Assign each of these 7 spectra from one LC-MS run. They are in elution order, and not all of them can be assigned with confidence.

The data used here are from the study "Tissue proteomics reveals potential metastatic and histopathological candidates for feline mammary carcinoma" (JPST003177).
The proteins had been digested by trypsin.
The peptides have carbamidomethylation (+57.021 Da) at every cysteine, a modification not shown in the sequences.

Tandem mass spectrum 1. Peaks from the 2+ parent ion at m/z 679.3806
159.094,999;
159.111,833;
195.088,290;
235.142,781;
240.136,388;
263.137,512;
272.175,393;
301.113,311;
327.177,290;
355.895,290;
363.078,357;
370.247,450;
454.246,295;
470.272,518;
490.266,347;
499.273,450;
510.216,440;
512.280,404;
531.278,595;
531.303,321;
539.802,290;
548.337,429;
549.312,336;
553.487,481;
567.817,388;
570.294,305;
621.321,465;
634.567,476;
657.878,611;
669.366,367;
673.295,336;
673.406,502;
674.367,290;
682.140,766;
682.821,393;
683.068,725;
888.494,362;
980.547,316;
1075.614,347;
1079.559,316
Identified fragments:
- y2, 272.175
- y4, 470.272
- b2, 263.137
- b4, 490.266
- b7, 888.494
- y9-NH3(2+), 539.802
- a2, 235.142
Proposed sequence: VYVQELRPTPR, high, 90%

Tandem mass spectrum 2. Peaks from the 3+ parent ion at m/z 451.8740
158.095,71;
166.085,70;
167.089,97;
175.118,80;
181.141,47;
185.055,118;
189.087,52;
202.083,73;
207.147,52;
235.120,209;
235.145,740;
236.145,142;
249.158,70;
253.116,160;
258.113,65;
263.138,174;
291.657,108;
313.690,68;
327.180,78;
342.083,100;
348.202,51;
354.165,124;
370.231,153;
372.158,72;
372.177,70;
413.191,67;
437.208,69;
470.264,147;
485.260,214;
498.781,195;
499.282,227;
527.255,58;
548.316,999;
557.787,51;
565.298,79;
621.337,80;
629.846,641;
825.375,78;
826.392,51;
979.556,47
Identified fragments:
- y1, 175.118
- y3, 437.208
- y4, 565.298
- y8(2+), 527.255
- y1-NH3, 158.095
Proposed sequence: ADNEVMEKFDR, high, 90%

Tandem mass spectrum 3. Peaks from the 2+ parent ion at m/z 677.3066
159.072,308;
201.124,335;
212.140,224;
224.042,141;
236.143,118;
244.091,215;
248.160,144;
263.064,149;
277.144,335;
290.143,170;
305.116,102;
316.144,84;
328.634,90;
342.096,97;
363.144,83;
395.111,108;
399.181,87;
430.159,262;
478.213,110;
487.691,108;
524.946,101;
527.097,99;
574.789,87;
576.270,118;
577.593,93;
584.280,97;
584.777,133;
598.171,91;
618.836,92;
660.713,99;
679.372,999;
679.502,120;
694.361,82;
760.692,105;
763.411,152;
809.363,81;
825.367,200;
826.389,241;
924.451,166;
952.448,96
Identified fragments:
- y2, 290.143
- y5, 694.361
- y7, 924.451
- y9(2+), 584.280
- b4, 430.159
- y9(2+) M+1, 584.777
Proposed sequence: ADNEVMEKFDR, high, 90%

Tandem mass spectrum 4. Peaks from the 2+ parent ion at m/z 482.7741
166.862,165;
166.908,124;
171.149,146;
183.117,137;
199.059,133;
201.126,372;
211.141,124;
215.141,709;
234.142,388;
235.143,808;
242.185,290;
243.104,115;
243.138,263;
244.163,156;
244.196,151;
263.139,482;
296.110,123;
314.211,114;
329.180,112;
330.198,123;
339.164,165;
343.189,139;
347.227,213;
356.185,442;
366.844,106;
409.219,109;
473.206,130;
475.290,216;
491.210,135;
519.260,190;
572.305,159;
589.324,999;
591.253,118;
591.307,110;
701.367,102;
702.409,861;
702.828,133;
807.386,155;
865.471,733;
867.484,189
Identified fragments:
- y2, 234.142
- y3, 347.227
- y4, 475.290
- y5, 589.324
- y6, 702.409
- y7, 865.471
- b2, 263.139
- y3-NH3, 330.198
- y5-NH3, 572.305
- y6-NH3(2+), 343.189
- a2, 235.143
- internal QLS, 329.180
Proposed sequence: VYLNQLSK, very high, 99%

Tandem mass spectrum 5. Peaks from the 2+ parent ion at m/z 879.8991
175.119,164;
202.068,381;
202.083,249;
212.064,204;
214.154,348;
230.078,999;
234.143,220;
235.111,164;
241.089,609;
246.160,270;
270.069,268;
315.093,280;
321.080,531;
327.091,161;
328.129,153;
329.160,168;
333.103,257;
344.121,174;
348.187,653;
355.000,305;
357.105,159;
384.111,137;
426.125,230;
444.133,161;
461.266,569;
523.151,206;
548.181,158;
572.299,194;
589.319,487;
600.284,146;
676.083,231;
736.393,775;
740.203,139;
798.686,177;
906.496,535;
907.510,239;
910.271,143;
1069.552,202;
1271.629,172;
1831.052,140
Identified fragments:
- y2, 234.143
- y3, 348.187
- y4, 461.266
- y5, 589.319
- y6, 736.393
- y8, 906.496
- y9, 1069.552
- y11, 1271.629
- b2, 230.078
- b3, 344.121
- y5-NH3, 572.299
- b2-H2O, 212.064
- b3-NH3, 327.091
- b4-NH3, 384.111
- a2, 202.083
Proposed sequence: NDNGSSDYGIFQINSK, very high, 99%

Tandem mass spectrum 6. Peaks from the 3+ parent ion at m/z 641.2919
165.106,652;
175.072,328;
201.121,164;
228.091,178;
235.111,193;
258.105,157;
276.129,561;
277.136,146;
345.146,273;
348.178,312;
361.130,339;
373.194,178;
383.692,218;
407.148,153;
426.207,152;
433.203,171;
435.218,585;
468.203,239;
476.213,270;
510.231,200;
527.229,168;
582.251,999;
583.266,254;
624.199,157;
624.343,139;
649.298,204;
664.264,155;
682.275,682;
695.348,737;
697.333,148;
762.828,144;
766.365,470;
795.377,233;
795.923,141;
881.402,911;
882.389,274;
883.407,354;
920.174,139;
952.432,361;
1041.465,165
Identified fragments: none
Proposed sequence: unknown

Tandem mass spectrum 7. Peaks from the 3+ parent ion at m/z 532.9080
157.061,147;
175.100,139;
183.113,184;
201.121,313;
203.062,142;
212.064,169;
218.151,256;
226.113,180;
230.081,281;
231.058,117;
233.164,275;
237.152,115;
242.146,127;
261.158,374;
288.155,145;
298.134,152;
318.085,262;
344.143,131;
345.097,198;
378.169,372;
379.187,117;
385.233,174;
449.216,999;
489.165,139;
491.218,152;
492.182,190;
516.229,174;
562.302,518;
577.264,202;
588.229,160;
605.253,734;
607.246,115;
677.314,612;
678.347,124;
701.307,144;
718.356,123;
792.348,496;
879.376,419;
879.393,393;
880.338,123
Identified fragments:
- y2, 218.151
- y4, 449.216
- y5, 562.302
- y7, 792.348
- y8, 879.393
- b2, 261.158
- b4, 491.218
- b5, 605.253
- y2-NH3, 201.121
- b5-NH3, 588.229
- b6-NH3, 701.307
- a2, 233.164
- a5, 577.264
- internal DD, 231.058
- internal LDD, 344.143
Proposed sequence: FLDDNISDDIACAK, very high, 99%